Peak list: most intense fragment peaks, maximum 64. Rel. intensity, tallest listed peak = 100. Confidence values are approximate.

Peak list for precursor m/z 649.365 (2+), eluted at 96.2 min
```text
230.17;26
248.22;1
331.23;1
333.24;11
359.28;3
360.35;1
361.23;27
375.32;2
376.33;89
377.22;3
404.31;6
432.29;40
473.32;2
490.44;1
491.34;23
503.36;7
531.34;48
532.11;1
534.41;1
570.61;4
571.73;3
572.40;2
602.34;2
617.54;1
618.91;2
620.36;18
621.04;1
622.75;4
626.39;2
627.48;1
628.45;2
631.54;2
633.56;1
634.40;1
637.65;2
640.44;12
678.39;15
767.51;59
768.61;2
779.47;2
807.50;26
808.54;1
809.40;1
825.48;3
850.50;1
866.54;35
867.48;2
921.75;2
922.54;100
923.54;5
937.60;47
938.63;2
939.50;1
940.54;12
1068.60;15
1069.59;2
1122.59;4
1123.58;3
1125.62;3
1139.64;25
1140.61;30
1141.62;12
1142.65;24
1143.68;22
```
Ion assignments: 376.33 y1, 491.34 y2, 620.36 y3, 767.51 y4, 866.54 y5, 937.60 y6, 361.23 b1, 432.29 b2, 531.34 b3, 678.39 b4, 807.50 b5, 922.54 b6, 359.28 y1-NH3, 375.32 y4-H2O²⁺, 333.24 a1, 404.31 a2, 503.36 a3, 779.47 a5, 640.44 precursor-H2O²⁺, 377.22 y1+i, 768.61 y4+i, 808.54 b5+i, 867.48 y5+i, 923.54 b6+i, 938.63 y6+i
Sequence: (tmt)-MAVFEDK(tmt)
Chance of being right: 0.99
Intensity explained: 72%
Cleavages seen: 6 of 6
Organism: Homo sapiens
Specificity: one end was not made by the enzyme

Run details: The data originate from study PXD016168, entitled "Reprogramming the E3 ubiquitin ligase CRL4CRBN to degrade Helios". This sample is of Homo sapiens origin. Recorded for this sample: run type: fraction series; strain: Jurkat; material: cells; health: T-cell acute lymphoblastic leukemia cell line; time: 4 hours; tmt channels: vehicle (DMSO) x3, ALV1 1 µM, ALV2 1 µM; fraction: 24. Protease for the digest: trypsin. The spectra come from Orbitrap Fusion Lumos, and fragmentation was by CID. MS2 resolution: low (0.5 m/z tolerance).